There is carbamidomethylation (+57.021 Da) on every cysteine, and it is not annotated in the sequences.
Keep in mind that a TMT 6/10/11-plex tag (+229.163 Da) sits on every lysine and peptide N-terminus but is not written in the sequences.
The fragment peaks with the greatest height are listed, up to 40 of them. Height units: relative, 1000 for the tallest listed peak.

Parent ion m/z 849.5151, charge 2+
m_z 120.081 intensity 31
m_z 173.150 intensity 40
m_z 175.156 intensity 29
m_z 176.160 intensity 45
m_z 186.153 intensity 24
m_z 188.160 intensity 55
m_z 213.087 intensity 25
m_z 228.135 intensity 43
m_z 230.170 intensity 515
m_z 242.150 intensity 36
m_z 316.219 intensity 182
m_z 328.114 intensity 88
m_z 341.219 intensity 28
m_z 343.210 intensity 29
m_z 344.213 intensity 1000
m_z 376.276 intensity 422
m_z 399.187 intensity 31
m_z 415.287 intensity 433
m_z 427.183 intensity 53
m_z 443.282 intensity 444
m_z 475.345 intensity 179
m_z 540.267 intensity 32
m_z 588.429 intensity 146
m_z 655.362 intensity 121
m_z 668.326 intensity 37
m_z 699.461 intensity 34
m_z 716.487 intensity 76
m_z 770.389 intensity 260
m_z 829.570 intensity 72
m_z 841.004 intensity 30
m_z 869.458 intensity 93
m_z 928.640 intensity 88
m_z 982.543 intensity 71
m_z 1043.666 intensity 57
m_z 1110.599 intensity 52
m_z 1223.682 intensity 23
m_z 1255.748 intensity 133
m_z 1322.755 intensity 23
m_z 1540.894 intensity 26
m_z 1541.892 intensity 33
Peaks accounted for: internal PD = 213.087; intact tag = 230.170; internal LQ = 242.150; a1 = 316.219; internal PDD = 328.114; internal VLQ = 341.219; b1 = 344.213; y1 = 376.276; y5(2+) = 415.287; internal VPDD = 427.183; b2 = 443.282; y2 = 475.345; internal PDDVL = 540.267; y3 = 588.429; b4 = 655.362; internal PDDVLQ = 668.326; y4-NH3 = 699.461; y4 = 716.487; b5 = 770.389; y5 = 829.570; precursor-NH3(2+) = 841.004; b6 = 869.458; y6 = 928.640; b7 = 982.543; y7 = 1043.666; b8 = 1110.599; b9 = 1223.682; y9 = 1255.748; b10 = 1322.755
Matches:
* NVPDDVLQLVK, 99%
Modifications: only the fixed ones
Formula: C71[13C]8H134N16[15N]2O22
Mass error: +1.6 ppm
Matched intensity: 92%
Bond coverage: 9 of 10
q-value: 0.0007
Protein's organism: Mus musculus
Neutral mass: 1697.016 Da

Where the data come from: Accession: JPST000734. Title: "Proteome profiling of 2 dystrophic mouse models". This one is from Mus musculus. Peptides were generated by digestion with trypsin. MS instrument: Q Exactive | fragmentation: HCD.